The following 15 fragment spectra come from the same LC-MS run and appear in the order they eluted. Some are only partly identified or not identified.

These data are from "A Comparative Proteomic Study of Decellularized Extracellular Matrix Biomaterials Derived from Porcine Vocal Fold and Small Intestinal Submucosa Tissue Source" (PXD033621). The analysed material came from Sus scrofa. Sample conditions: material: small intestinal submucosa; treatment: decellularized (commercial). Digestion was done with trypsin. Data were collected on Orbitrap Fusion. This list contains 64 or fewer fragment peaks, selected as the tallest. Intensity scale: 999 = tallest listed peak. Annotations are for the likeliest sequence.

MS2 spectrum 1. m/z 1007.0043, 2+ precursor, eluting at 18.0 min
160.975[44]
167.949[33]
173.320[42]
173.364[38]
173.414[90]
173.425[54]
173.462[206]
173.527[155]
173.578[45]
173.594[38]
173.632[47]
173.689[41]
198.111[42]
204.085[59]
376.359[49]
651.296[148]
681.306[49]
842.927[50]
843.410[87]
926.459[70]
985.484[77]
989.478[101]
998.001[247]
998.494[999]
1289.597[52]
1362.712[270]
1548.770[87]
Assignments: {"y16": 1362.712, "y18": 1548.770, "b6": 651.296, "b14": 1289.597, "prec-18(2+)": 998.001, "prec-17(2+)": 998.494}
Possible peptides: {"HGNRGEP[+15.9949]GPAGSVGPAGAVGPR": "30%", "something unlisted": "70%"}

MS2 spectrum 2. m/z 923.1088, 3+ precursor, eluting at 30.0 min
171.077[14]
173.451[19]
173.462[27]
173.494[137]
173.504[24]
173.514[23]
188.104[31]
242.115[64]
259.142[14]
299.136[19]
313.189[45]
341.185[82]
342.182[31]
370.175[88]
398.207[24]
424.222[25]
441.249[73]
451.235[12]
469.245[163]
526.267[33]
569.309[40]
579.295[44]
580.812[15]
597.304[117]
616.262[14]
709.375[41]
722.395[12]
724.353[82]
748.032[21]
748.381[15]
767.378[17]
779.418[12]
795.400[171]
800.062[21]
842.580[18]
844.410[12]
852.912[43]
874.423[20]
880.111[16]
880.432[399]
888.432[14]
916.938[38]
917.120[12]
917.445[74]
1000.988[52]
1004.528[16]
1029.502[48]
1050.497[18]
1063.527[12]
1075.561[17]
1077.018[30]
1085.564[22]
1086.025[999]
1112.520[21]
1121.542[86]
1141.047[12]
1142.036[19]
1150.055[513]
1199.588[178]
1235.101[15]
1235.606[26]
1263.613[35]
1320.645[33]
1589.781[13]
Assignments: nothing assigned
Possible peptides: no peptide assigned

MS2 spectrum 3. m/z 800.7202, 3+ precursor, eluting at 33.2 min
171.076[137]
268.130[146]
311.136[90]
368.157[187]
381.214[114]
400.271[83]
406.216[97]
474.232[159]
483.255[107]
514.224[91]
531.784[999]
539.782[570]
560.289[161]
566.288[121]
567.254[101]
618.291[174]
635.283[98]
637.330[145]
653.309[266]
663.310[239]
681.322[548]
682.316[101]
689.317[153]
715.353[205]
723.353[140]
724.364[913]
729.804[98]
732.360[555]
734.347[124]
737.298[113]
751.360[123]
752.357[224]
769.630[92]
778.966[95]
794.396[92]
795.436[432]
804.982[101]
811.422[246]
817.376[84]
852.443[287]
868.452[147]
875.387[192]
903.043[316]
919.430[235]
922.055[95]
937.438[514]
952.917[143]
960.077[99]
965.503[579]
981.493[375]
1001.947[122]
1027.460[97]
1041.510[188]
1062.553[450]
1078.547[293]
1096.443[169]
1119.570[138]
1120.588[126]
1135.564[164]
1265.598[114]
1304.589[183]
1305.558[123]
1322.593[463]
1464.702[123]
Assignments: {"y8": 795.436, "y9": 852.443, "y10": 965.503, "y10(2+)": 483.255, "y11": 1078.547, "y11(2+)": 539.782, "y12": 1135.564, "y16(2+)": 732.360, "b8": 681.322, "b9": 752.357, "b11": 937.438, "b16": 1322.593, "y16-18(2+)": 723.353, "y23-18(2+)": 1041.510, "b8-18": 663.310, "b9-18": 734.347, "b11-18": 919.430, "b16-18": 1304.589, "b16-17": 1305.558, "a9": 724.364, "int P[+15.9949]G": 171.076, "int GPP[+15.9949]": 268.130, "int PP[+15.9949]GI": 381.214}
Possible peptides: {"GEGGPP[+15.9949]GIAGQP[+15.9949]GGTGP[+15.9949]P[+15.9949]GPP[+15.9949]GPQGVK": "15%", "GEGGPP[+15.9949]GIAGQP[+15.9949]GGTGPP[+15.9949]GPP[+15.9949]GP[+15.9949]QGVK": "5%", "GEGGPP[+15.9949]GIAGQP[+15.9949]GGTGPP[+15.9949]GP[+15.9949]P[+15.9949]GPQGVK": "5%", "something unlisted": "75%"}
The fragments leave the site open.

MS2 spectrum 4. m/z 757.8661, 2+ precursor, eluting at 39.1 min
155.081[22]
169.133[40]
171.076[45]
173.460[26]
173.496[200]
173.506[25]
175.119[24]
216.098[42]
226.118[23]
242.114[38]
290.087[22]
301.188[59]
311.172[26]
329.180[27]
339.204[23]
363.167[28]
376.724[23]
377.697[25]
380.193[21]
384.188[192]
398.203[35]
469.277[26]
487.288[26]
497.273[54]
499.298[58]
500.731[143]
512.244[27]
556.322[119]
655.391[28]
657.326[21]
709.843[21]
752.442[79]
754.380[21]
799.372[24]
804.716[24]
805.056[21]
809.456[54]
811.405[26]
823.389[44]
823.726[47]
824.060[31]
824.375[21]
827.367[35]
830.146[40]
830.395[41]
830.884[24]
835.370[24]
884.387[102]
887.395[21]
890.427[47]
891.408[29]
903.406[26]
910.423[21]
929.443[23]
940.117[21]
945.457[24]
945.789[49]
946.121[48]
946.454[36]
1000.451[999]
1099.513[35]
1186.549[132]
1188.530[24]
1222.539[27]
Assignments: {"y1": 175.119, "y8": 830.395, "y9": 887.395, "y10": 1000.451, "y10(2+)": 500.731, "b3": 216.098, "b4": 329.180, "b10": 929.443, "b12": 1099.513, "b13": 1186.549, "y5-17": 512.244, "b4-18": 311.172, "b5-18": 398.203, "b6-18": 497.273, "a4": 301.188, "int GP": 155.081, "int P[+15.9949]G": 171.076, "int SGP": 242.114}
Possible peptides: {"SAGISVP[+15.9949]GPM[+15.9949]GP[+15.9949]SGPR": "25%", "SAGISVP[+15.9949]GPM[+15.9949]GPSGP[+15.9949]R": "25%", "SAGISVP[+15.9949]GP[+15.9949]MGPSGP[+15.9949]R": "10%", "SAGISVP[+15.9949]GP[+15.9949]MGP[+15.9949]SGPR": "10%", "something unlisted": "30%"}
The fragments leave the site open.

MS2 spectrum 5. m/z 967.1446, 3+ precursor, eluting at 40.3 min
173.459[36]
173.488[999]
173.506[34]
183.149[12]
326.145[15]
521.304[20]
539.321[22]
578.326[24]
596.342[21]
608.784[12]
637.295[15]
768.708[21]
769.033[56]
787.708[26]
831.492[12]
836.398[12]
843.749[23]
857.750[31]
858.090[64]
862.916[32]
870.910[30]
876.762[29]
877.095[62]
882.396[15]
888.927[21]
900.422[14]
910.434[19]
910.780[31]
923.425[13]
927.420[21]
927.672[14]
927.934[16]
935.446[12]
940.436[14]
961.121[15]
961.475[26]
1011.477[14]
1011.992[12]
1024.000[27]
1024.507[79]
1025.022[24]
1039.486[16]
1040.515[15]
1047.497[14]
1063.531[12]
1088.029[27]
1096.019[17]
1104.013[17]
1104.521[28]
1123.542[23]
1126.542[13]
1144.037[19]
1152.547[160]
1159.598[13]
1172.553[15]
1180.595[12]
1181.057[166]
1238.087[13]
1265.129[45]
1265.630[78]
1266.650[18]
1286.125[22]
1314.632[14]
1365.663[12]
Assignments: {"y12": 1040.515, "y19(2+)": 870.910, "y24(2+)": 1047.497, "y25(2+)": 1104.013, "y26(2+)": 1152.547, "y27(2+)": 1181.057, "y29(2+)": 1286.125, "y30(2+)": 1314.632, "y30(3+)": 876.762, "b6": 539.321, "b7": 596.342, "b14": 1159.598, "y13-18": 1123.542, "y26-17(2+)": 1144.037, "y27-17(2+)": 1172.553, "b6-18": 521.304, "b7-18": 578.326, "prec-17(3+)": 961.475, "y30(3+) isotope": 877.095, "y25(2+) isotope": 1104.521}
Possible peptides: {"GLTGPIGPP[+15.9949]GPAGAP[+15.9949]GDKGETGP[+15.9949]SGPAGPTGAR": "10%", "GLTGPIGPP[+15.9949]GPAGAP[+15.9949]GDKGETGPSGP[+15.9949]AGPTGAR": "10%", "GLTGPIGPP[+15.9949]GPAGAP[+15.9949]GDKGETGPSGPAGP[+15.9949]TGAR": "10%", "something unlisted": "70%"}
The fragments leave the site open.

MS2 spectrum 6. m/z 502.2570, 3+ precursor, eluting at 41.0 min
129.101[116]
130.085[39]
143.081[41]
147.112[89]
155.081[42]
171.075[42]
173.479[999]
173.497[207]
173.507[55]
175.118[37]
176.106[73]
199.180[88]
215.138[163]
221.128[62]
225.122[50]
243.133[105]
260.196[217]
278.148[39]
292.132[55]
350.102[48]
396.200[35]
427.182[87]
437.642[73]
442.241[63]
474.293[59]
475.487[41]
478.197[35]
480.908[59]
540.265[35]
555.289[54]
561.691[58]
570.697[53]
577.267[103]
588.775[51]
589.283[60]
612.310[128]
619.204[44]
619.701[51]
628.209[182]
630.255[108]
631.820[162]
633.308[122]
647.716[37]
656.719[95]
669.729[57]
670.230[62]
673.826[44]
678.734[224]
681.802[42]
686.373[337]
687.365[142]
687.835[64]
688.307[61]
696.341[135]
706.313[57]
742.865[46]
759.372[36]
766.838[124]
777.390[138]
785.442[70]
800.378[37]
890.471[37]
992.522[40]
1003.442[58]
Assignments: {"y1": 147.112, "y2": 260.196, "y4": 474.293, "y6": 686.373, "y7": 785.442, "y11(2+)": 631.820, "y12(2+)": 696.341, "b2": 243.133, "y1-18": 129.101, "y1-17": 130.085, "b2-18": 225.122, "a2": 215.138, "int GEM[+31.9898]": 350.102, "int PDVD": 427.182, "int GEM[+31.9898]K": 478.197, "int PDVDI": 540.265}
Possible peptides: {"IEGEM[+31.9898]KVPDVDIK": "85%", "something unlisted": "15%"}

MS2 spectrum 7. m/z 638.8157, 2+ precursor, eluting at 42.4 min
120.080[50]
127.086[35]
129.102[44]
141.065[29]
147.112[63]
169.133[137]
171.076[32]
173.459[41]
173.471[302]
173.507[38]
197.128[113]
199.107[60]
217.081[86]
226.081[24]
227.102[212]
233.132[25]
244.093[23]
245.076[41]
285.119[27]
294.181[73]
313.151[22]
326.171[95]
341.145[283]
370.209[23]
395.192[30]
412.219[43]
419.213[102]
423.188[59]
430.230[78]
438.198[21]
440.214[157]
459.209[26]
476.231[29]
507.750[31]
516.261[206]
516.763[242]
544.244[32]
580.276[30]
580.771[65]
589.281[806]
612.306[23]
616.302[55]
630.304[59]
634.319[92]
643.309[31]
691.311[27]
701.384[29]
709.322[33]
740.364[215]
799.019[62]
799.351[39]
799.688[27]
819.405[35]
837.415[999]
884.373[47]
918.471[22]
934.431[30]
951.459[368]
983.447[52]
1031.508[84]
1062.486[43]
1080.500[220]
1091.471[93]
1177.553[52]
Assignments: {"y1": 147.112, "y2": 294.181, "y5": 643.309, "y6": 740.364, "y7": 837.415, "y7(2+)": 419.213, "y8": 951.459, "y8(2+)": 476.231, "y9": 1080.500, "y10": 1177.553, "y10(2+)": 589.281, "b2": 197.128, "b3": 326.171, "b4": 440.214, "b6": 634.319, "b8": 884.373, "b9": 983.447, "y1-18": 129.102, "y5-18(2+)": 313.151, "y7-18": 819.405, "y8-17": 934.431, "y9-18": 1062.486, "y10-18(2+)": 580.276, "y10-17(2+)": 580.771, "b4-17": 423.188, "b6-18": 616.302, "a2": 169.133, "a4": 412.219, "prec-17(2+)": 630.304, "int PE-28": 199.107, "int EN-18": 226.081, "int PE": 227.102, "int EN": 244.093, "int PEN": 341.145, "int PENP": 438.198, "int PPSM[+31.9898]V": 544.244, "int PPSM[+31.9898]VF": 691.311, "imm F": 120.080}
Possible peptides: {"VPENPPSM[+31.9898]VFK": "85%", "something unlisted": "15%"}

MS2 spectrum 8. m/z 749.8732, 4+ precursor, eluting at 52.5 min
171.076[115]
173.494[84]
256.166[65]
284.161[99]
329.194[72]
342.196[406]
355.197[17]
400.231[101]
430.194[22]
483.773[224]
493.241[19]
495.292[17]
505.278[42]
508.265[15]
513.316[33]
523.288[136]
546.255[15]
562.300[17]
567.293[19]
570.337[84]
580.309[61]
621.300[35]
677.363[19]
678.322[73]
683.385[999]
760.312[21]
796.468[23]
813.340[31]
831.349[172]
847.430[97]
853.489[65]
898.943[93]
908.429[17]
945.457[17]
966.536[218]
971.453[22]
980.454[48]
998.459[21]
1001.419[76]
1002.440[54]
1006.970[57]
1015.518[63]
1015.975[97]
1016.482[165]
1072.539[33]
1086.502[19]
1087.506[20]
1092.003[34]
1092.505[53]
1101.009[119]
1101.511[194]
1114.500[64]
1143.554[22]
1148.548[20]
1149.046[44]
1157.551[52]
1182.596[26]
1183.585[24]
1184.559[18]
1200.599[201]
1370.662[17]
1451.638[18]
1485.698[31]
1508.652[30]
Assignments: nothing assigned
Possible peptides: no reliable match

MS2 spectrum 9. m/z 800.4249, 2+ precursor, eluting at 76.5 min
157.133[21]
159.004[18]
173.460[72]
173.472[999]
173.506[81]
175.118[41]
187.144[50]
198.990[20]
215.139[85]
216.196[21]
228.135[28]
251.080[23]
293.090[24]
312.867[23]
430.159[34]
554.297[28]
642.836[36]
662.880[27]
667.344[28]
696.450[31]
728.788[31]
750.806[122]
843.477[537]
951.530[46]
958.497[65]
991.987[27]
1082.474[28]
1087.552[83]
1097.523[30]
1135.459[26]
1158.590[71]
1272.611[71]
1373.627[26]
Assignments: {"y1": 175.118, "y7": 843.477, "y8": 958.497, "y9": 1087.552, "y10": 1158.590, "y11": 1272.611, "b2": 215.139, "a2": 187.144, "int NAED": 430.159}
Possible peptides: {"TLINAEDP[+15.9949]PM[+15.9949]IVVR": "30%", "TLINAEDPP[+15.9949]M[+15.9949]IVVR": "30%", "TLINAEDP[+15.9949]P[+15.9949]MIVVR": "10%", "something unlisted": "30%"}
The fragments leave the site open.

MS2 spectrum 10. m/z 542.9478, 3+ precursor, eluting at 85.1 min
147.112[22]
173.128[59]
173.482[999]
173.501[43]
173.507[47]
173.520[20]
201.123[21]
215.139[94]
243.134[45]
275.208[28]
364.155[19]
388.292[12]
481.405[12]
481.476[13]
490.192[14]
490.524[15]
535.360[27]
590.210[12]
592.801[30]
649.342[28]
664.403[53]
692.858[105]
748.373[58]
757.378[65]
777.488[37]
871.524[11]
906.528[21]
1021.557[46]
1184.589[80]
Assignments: {"y1": 147.112, "y2": 275.208, "y3": 388.292, "y4": 535.360, "y5": 664.403, "y6": 777.488, "y7": 906.528, "y8": 1021.557, "y9": 1184.589, "y9(2+)": 592.801, "y10(2+)": 649.342, "y11(2+)": 692.858, "y12(2+)": 757.378, "b2": 243.134, "y12-18(2+)": 748.373, "a2": 215.139, "int SLM[+31.9898]": 364.155}
Possible peptides: {"IESLM[+31.9898]DEIEFLKK": "90%"}

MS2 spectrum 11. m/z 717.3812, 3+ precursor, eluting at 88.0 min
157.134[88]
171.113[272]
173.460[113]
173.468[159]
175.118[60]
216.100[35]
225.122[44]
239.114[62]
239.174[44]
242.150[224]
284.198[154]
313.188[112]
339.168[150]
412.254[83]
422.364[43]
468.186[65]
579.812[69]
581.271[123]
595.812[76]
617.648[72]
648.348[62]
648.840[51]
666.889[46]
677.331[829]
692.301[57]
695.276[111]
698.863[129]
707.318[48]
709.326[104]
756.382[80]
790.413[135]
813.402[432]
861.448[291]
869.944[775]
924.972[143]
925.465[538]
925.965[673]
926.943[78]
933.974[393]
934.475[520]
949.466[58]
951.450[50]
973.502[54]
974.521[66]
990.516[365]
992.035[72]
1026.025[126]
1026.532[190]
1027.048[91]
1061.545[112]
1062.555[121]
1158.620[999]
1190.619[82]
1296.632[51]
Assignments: {"y1": 175.118, "y5": 677.331, "y5(2+)": 339.168, "y6": 790.413, "y7": 861.448, "y10": 1158.620, "y10(2+)": 579.812, "y11(2+)": 648.348, "y12(2+)": 698.863, "y13(2+)": 756.382, "y14(2+)": 813.402, "y15(2+)": 869.944, "y16(2+)": 933.974, "y17(2+)": 990.516, "y18(2+)": 1026.025, "b2": 171.113, "b3": 284.198, "b4": 412.254, "y16-18(2+)": 924.972, "y16-17(2+)": 925.465, "int TH": 239.114, "int IQ": 242.150, "int AIQ": 313.188, "int NDTH": 468.186, "y16-17(2+) isotope": 925.965, "y16(2+) isotope": 934.475, "y18(2+) isotope": 1026.532}
Possible peptides: {"VAIQLNDTHPSLAIP[+15.9949]ELM[+15.9949]R": "70%", "something unlisted": "30%"}

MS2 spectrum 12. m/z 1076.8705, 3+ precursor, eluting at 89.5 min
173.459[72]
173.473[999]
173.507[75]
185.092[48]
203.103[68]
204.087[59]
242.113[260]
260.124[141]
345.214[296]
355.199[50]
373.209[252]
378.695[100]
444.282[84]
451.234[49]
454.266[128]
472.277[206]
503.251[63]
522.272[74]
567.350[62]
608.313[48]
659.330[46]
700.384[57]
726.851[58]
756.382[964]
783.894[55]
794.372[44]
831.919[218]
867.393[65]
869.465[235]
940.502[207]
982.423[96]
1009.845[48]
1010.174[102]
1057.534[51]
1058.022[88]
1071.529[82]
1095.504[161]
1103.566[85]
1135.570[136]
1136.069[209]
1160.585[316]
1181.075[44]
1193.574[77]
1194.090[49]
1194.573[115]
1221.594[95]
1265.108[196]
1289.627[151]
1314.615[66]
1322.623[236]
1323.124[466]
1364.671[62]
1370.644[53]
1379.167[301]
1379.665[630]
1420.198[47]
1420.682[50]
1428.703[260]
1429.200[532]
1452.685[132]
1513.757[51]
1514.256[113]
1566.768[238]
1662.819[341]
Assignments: {"y3": 451.234, "y4": 522.272, "y5": 659.330, "y6": 756.382, "y6(2+)": 378.695, "y7": 869.465, "y8": 940.502, "y9": 1103.566, "y10": 1160.585, "y11": 1289.627, "y12": 1452.685, "y12(2+)": 726.851, "y14": 1662.819, "y14(2+)": 831.919, "y18(2+)": 1057.534, "y20(2+)": 1135.570, "y22(2+)": 1221.594, "y23(2+)": 1265.108, "y24(2+)": 1322.623, "y25(2+)": 1379.167, "y26(2+)": 1428.703, "y28(2+)": 1513.757, "b2": 203.103, "b3": 260.124, "b4": 373.209, "b5": 472.277, "b7": 700.384, "b16": 1566.768, "b16(2+)": 783.894, "y25-17(2+)": 1370.644, "y26-17(2+)": 1420.198, "b2-18": 185.092, "b3-18": 242.113, "b4-18": 355.199, "b5-18": 454.266, "b6-18": 567.350, "a4": 345.214, "a5": 444.282, "int PIYE": 503.251, "y20(2+) isotope": 1136.069, "y24(2+) isotope": 1323.124, "y25(2+) isotope": 1379.665, "y26(2+) isotope": 1429.200, "y28(2+) isotope": 1514.256}
Possible peptides: {"TTGIVLDSGDGVTHNVPIYEGYALPHAIM[+31.9898]R": "85%", "something unlisted": "15%"}

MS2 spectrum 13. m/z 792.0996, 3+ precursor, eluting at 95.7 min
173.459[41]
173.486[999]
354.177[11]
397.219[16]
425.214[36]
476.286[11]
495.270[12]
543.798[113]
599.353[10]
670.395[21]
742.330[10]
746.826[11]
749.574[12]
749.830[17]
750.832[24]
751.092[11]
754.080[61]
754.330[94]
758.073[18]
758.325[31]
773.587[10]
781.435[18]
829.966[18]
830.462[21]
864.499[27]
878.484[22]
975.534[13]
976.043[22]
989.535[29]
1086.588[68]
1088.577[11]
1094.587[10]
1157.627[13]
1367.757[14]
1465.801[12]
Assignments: {"y8": 989.535, "y8(2+)": 495.270, "y9": 1086.588, "y9(2+)": 543.798, "y10": 1157.627, "y12": 1367.757, "y14(2+)": 781.435, "y15(2+)": 829.966, "y16(2+)": 878.484, "y18(2+)": 975.534, "y22(3+)": 754.080, "b5": 354.177, "b6": 425.214, "a6": 397.219, "y15(2+) isotope": 830.462, "y18(2+) isotope": 976.043}
Possible peptides: {"GGAPAAPPPPPPPLAPPLIM[+31.9898]ENLK": "35%", "something unlisted": "65%"}

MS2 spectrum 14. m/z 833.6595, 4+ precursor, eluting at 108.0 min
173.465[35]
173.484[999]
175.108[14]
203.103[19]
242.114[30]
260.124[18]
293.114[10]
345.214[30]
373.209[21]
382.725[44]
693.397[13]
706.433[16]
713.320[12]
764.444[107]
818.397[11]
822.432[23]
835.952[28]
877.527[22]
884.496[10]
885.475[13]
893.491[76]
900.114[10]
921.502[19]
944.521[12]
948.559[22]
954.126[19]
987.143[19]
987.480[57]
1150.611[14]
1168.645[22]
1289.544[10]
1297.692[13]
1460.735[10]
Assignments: {"y7": 693.397, "y8": 822.432, "y9": 921.502, "y11": 1150.611, "y17(2+)": 893.491, "y24(3+)": 885.475, "y16-18(2+)": 835.952, "y17-18(2+)": 884.496, "b11-18(2+)": 713.320}
Possible peptides: {"EHFFDRGYYEVTPPTLVQTQVEGGATLFK as its M+2 isotope": "55%", "EHFFDRGYYEVTPPTLVQ[+0.9840]TQVEGGATLFK as its M+1 isotope": "5%", "something unlisted": "40%"}
The extra dalton could be deamidation or an isotope peak.

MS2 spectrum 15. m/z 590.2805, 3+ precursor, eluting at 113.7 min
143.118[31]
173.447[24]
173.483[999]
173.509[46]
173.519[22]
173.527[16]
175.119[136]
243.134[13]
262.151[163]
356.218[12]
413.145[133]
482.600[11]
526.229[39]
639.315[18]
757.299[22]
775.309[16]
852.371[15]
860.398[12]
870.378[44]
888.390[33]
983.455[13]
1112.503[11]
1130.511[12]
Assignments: {"y1": 175.119, "y2": 262.151, "y3": 413.145, "y4": 526.229, "y5": 639.315, "b8": 775.309, "b9": 888.390, "b8-18": 757.299, "b9-18": 870.378, "b11-18": 1112.503, "a2": 143.118, "a9": 860.398, "int LIE": 356.218}
Possible peptides: {"GLGTDEDSLIEIIC[+47.9847]SR": "40%", "something unlisted": "60%"}